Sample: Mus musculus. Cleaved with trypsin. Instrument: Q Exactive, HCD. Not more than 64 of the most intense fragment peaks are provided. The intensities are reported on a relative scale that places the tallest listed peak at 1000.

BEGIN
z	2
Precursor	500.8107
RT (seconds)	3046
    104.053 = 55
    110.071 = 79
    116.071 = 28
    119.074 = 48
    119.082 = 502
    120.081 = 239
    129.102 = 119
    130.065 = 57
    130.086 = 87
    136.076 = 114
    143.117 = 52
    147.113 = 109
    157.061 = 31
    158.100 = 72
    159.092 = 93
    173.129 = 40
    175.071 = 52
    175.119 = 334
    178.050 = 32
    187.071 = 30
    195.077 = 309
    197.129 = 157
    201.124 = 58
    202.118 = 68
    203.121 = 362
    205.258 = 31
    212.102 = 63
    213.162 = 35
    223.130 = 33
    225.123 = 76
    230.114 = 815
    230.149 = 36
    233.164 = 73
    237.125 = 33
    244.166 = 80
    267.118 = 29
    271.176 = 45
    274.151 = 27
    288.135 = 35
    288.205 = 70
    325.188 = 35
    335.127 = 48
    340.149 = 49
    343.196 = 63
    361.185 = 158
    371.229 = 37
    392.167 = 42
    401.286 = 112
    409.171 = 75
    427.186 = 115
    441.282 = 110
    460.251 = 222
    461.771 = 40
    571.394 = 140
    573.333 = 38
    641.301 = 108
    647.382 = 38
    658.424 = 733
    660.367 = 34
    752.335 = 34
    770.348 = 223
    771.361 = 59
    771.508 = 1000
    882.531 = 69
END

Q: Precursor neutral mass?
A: Evaluating 2 × (m/z − 1.00728) gives 999.607 Da.

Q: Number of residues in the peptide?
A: Residues: 9.

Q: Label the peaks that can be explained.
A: 175.12 = y(1), 288.21 = y(2), 401.29 = y(3), 571.39 = y(5), 658.42 = y(6), 771.51 = y(7), 230.11 = b(2), 343.20 = b(3), 271.18 = y(2)-NH3, 882.53 = y(8)-NH3, 441.28 = y(8)-H2O++, 212.10 = b(2)-H2O, 325.19 = b(3)-H2O, 202.12 = a(2), 173.13 = internal LS-CO, 201.12 = internal LS, 213.16 = internal VL, 371.23 = internal LSAV

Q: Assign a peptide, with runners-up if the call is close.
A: TQLSAVLLR (confidence 99%)

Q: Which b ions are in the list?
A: b2 and b3.

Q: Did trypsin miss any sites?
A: No missed sites.

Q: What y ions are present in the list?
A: y1, y2, y3, y5, y6 and y7.

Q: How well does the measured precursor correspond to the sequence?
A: The calculated m/z equals 500.8111; accordingly, the error equals -0.8 ppm.